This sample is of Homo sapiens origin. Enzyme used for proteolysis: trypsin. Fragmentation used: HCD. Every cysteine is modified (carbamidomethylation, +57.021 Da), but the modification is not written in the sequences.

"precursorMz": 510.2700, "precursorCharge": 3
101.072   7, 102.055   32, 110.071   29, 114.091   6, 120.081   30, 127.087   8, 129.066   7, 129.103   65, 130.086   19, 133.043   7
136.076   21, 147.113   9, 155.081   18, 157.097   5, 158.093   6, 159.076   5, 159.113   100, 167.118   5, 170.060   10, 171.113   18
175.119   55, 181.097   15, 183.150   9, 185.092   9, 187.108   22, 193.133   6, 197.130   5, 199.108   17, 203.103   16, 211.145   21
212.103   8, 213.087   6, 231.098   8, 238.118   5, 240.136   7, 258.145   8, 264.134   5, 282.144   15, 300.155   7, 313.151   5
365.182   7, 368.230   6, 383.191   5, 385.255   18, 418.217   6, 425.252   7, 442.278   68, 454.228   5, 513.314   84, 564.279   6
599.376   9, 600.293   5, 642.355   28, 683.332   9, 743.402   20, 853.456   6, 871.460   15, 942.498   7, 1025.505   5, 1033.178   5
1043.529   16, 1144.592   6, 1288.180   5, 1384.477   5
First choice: SVPTTTAGATEAGPLR
Probability correct: 99%
Next best: none close
Modifications: none; Error: -0.7 ppm; Intensity explained: 67%; Bond coverage: 10 of 15; From protein: Rho GTPase-activating protein 4 (ARHGAP4, P98171); Measured neutral mass: 1527.788 Da
Fragment matches:
101.072   7 <internal-AG-CO>, 102.055   32 <imm E>, 110.071   29 <unknown>, 114.091   6 <unknown>, 120.081   30 <unknown>, 127.087   8 <internal-GP-CO>, 129.066   7 <internal-AG>, 129.103   65 <unknown>, 130.086   19 <unknown>, 133.043   7 <unknown>
136.076   21 <unknown>, 147.113   9 <unknown>, 155.081   18 <internal-GP>, 157.097   5 <unknown>, 158.093   6 <y1-NH3>, 159.076   5 <unknown>, 159.113   100 <a2>, 167.118   5 <unknown>, 170.060   10 <unknown>, 171.113   18 <internal-PT-CO>
175.119   55 <y1>, 181.097   15 <internal-PT-H2O>, 183.150   9 <internal-PL-CO>, 185.092   9 <internal-TT-H2O>, 187.108   22 <b2>, 193.133   6 <y3++>, 197.130   5 <internal-VP>, 199.108   17 <internal-PT>, 203.103   16 <internal-TT>, 211.145   21 <internal-PL>
212.103   8 <unknown>, 213.087   6 <internal-TE-H2O>, 231.098   8 <internal-TE>, 238.118   5 <unknown>, 240.136   7 <unknown>, 258.145   8 <unknown>, 264.134   5 <unknown>, 282.144   15 <internal-PTT-H2O>, 300.155   7 <internal-PTT>, 313.151   5 <unknown>
365.182   7 <unknown>, 368.230   6 <y3-NH3>, 383.191   5 <unknown>, 385.255   18 <y3>, 418.217   6 <unknown>, 425.252   7 <y4-NH3>, 442.278   68 <y4>, 454.228   5 <unknown>, 513.314   84 <y5>, 564.279   6 <unknown>
599.376   9 <unknown>, 600.293   5 <unknown>, 642.355   28 <y6>, 683.332   9 <unknown>, 743.402   20 <y7>, 853.456   6 <y9-H2O>, 871.460   15 <y9>, 942.498   7 <y10>, 1025.505   5 <unknown>, 1033.178   5 <unknown>
1043.529   16 <unknown>, 1144.592   6 <y12>, 1288.180   5 <unknown>, 1384.477   5 <unknown>